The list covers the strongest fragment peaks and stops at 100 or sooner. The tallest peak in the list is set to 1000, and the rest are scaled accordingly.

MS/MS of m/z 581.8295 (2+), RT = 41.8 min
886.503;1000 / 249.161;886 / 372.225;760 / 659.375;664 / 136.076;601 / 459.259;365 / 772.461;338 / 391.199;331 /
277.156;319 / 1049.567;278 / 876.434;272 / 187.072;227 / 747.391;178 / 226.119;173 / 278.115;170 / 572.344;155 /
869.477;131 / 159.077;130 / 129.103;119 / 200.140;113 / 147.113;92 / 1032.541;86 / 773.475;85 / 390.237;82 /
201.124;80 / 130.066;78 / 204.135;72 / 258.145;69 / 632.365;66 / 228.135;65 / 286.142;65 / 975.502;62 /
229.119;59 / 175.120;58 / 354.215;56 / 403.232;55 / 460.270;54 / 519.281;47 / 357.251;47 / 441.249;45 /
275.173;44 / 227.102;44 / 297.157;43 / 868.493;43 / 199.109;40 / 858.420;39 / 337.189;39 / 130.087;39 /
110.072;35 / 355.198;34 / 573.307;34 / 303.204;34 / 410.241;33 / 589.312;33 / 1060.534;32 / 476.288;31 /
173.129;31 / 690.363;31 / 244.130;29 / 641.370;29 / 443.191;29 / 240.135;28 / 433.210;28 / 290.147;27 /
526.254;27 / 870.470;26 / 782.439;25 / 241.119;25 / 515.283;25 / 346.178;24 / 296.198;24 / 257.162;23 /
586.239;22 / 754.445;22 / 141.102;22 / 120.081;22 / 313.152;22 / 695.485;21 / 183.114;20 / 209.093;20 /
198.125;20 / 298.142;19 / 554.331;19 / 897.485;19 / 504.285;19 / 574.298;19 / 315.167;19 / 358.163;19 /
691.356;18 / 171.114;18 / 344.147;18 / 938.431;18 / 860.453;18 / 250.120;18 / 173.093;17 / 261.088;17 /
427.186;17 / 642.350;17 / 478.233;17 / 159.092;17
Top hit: IYNLSLSPQK
Chance of being right: 0.99
Modifications: none
Calculated mass: 1161.6394 Da
Share of listed intensity explained: 74%
Backbone bonds with an ion: 9 of 9
Taxon: Homo sapiens
Precursor neutral mass: 1161.644 Da
Peak identities:
y1-H2O: 129.103
y1-NH3: 130.087
imm Y: 136.076
y1: 147.113
internal LS-CO: 173.129
internal LS-H2O: 183.114
internal PQ-CO: 198.125
internal NL-CO: 200.140
internal LS: 201.124
internal PQ: 226.119
internal NL: 228.135
a2: 249.161
internal YN-CO: 250.120
y2-H2O: 257.162
y2-NH3: 258.145
y2: 275.173
b2: 277.156
internal YN: 278.115
internal NLS-H2O: 297.157
internal SPQ: 313.152
internal NLS: 315.167
y3-H2O: 354.215
y3-NH3: 355.198
y3: 372.225
b3: 391.199
y4-H2O: 441.249
y4: 459.259
a4: 476.288
internal YNLS: 478.233
b4: 504.285
y5-H2O: 554.331
y5: 572.344
y6-H2O: 641.370
y6-NH3: 642.350
y6: 659.375
y7-H2O: 754.445
y7: 772.461
y8-H2O: 868.493
y8-NH3: 869.477
b8-H2O: 870.470
y8: 886.503
y9-NH3: 1032.541
y9: 1049.567

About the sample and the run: The sample was sourced from Homo sapiens. The data were collected using HCD fragmentation.